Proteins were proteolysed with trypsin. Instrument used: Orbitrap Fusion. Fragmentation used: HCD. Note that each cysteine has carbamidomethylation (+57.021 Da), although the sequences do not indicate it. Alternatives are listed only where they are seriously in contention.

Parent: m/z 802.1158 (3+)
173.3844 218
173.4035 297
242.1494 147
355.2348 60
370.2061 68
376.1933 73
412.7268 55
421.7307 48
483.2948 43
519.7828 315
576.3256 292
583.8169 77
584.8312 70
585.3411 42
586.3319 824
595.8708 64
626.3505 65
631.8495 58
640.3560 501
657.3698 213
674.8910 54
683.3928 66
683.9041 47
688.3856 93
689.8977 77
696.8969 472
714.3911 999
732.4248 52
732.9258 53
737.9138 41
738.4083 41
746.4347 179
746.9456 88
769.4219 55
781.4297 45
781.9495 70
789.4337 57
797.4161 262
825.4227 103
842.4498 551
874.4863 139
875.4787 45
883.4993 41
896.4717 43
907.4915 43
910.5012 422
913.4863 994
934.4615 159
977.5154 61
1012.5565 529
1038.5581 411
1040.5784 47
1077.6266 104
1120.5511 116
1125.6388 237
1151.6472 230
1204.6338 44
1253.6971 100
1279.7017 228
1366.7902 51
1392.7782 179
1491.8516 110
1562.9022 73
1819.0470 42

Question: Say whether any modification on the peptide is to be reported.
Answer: No, none.

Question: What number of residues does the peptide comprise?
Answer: It has 23 residues.

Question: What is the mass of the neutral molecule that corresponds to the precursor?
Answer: 2403.326 Da; that is (m/z − 1.00728) times 3.

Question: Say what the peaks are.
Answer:
mz,ion
376.1933,y4
586.3319,y6 +PL
657.3698,y7 +A
714.3911,y8 +G
842.4498,y9 +Q
421.7307,y9++
913.4863,y10 +A
1012.5565,y11 +V
1125.6388,y12 +L
1253.6971,y13 +Q
1366.7902,y14 +L
797.4161,b7
910.5012,b8 +I
1038.5581,b9 +Q
519.7828,b9++
1151.6472,b10 +L
576.3256,b10++
1279.7017,b11 +Q
640.3560,b11++
1392.7782,b12 +L
696.8969,b12++
1491.8516,b13 +V
746.4347,b13++
1562.9022,b14 +A
781.9495,b14++
874.4863,b16++ +QG
825.4227,y9-NH3
412.7268,y9-H2O++
674.8910,y14-H2O++
688.3856,b12-NH3++
737.9138,b13-NH3++
769.4219,a7
242.1494,internal-IQ
355.2348,internal-IIQ
370.2061,internal-QLQ
483.2948,internal-IQLQ

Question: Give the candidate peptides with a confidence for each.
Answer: LDDRSPIIQLQLVAQGAPLGSGR
Reliability: 99%